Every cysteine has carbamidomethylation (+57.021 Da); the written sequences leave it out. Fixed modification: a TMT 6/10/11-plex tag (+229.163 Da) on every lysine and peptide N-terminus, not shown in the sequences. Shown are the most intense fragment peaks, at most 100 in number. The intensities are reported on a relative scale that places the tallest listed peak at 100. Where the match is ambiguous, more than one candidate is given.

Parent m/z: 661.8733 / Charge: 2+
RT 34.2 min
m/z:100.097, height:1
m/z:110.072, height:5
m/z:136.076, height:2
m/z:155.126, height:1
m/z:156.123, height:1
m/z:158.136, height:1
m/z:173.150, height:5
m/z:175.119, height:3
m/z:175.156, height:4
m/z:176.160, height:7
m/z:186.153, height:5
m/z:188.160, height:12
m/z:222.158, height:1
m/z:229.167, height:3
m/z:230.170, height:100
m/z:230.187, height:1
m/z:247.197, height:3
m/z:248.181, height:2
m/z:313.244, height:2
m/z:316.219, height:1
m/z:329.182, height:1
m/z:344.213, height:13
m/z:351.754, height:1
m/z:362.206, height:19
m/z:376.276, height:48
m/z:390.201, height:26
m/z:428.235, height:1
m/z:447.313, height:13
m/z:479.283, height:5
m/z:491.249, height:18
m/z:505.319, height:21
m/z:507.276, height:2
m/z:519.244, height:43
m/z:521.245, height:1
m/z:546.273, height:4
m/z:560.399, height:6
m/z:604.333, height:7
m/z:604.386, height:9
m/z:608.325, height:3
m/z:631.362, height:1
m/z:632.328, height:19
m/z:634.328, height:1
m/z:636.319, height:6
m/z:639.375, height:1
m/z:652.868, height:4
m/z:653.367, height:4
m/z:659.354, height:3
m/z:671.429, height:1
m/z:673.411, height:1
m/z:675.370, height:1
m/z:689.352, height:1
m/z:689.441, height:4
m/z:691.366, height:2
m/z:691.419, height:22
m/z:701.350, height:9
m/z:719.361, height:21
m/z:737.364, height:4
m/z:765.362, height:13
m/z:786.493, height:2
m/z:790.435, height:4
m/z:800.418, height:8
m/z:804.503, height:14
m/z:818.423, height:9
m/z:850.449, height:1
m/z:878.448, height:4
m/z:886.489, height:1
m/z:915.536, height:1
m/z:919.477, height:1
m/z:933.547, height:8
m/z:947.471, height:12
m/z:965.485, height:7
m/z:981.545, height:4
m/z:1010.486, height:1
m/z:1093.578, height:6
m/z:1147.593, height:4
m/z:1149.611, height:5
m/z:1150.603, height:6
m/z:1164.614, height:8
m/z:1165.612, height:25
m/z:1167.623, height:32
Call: CELSVEK
Confidence in the match: firm
PTMs: only the fixed ones
Molecular formula: C51[13C]8H101N11[15N]2O18S
Theoretical neutral mass: 1321.7317 Da
Error: +0.2 ppm
Intensity explained: 63%
Bonds covered: 6 of 6
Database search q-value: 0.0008
Peak assignments: whole tag (230.170), y1 (376.276), b2 (519.244), b1 (390.201), y4 (691.419), y2 (505.319), b4 (719.361), b3 (632.328), a1 (362.206), a2 (491.249), y5 (804.503), b6 (947.471), b4-H2O (701.350), y3 (604.386), b5 (818.423), y6 (933.547), b5-H2O (800.418), a3 (604.333), p-H2O²⁺ M+1 (653.367), a5 (790.435), p-H2O²⁺ (652.868), a4 (691.366), y5-H2O (786.493), y6-H2O (915.536), a6 (919.477), y4-H2O (673.411)

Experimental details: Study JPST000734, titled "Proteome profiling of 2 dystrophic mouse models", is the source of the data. Derived from Mus musculus. Conditions of this sample: strain: C57BL/6 background; material: tibialis anterior muscle; health: mixed: healthy and Duchenne muscular dystrophy models; time: 16 weeks of age; multiplexed genotypes: wild type, mdx, mdx52 (3 mice each); fraction: IEF fraction 50. For digestion, trypsin was used. MS2 spectra: HCD, acquired on Q Exactive.